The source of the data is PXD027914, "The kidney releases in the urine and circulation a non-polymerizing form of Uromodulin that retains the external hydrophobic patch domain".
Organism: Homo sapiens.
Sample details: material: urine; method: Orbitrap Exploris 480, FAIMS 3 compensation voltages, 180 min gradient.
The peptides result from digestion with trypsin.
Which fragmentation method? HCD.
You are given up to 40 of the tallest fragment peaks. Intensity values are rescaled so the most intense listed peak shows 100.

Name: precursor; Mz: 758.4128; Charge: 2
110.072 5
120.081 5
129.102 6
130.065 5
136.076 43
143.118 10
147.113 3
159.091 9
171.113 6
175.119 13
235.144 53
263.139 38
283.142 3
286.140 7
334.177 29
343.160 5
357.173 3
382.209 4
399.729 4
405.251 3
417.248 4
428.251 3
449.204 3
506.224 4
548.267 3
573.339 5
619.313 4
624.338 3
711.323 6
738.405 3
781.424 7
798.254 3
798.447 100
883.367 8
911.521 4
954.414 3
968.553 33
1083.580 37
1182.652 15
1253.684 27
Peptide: YVAVDGIPQGVLER
Estimated probability: 0.99
Lower-ranked matches: nothing close
Theoretical neutral mass: 1514.8093 Da | Precursor mass error: +1.2 ppm | Matched intensity: 85% | Organism: Homo sapiens | Measured neutral mass: 1514.811 Da
Marked peaks: 136.076 is imm Y | 143.118 is int VA-CO | 171.113 is int VA | 175.119 is y(1) | 235.144 is a(2) | 263.139 is b(2) | 283.142 is int PQG | 286.140 is int AVD | 334.177 is b(3) | 343.160 is int AVDG | 382.209 is int PQGV | 399.729 is y(7)++ | 417.248 is y(3) | 548.267 is b(5) | 573.339 is y(5) | 624.338 is int PQGVLE | 781.424 is y(7)-NH3 | 798.447 is y(7) | 968.553 is y(9) | 1083.580 is y(10) | 1182.652 is y(11) | 1253.684 is y(12)